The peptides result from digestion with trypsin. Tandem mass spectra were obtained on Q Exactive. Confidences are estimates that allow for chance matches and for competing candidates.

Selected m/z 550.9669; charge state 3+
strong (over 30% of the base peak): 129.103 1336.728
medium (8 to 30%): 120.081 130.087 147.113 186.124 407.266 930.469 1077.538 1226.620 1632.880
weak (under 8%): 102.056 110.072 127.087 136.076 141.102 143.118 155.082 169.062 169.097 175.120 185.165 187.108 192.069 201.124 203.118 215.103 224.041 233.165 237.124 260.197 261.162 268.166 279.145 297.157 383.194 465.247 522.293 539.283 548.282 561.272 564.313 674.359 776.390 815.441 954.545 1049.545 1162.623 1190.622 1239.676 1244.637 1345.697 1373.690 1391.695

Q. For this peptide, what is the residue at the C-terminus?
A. Lysine, written K.

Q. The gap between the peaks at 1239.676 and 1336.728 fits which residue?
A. The separation is 97.052, consistent with proline (P) at residue mass 97.053.

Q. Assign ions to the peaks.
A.
y1 +K: 147.113
y2 +L: 260.197
y3 +F: 407.266
y4 +D: 522.293
y7 +RYI: 954.545
y10 +AVD: 1239.676
y11 +P: 1336.728
b11: 1244.637
b12 +F: 1391.695
y1-H2O: 129.103
y1-NH3: 130.087
b2-H2O: 169.062
b3-H2O: 297.157
b5-H2O: 465.247
b6-H2O: 564.313
b11-H2O: 1226.620
b12-H2O: 1373.690
a1: 102.056
int PA-CO: 141.102
int PA: 169.097
int GK: 186.124
int VD-CO: 187.108
int VD: 215.103
int FL-CO: 233.165
int FL: 261.162
int PAV: 268.166
int PAVD: 383.194
int DRYI: 548.282
F immonium: 120.081
Y immonium: 136.076

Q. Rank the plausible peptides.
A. EGKPAVDRYIDFLK [secure]

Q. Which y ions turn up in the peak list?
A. y1, y2, y3, y4, y7, y10 and y11.

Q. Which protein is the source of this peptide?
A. Oligopeptidase PepF (pepF, O31605), residues 609 to 622.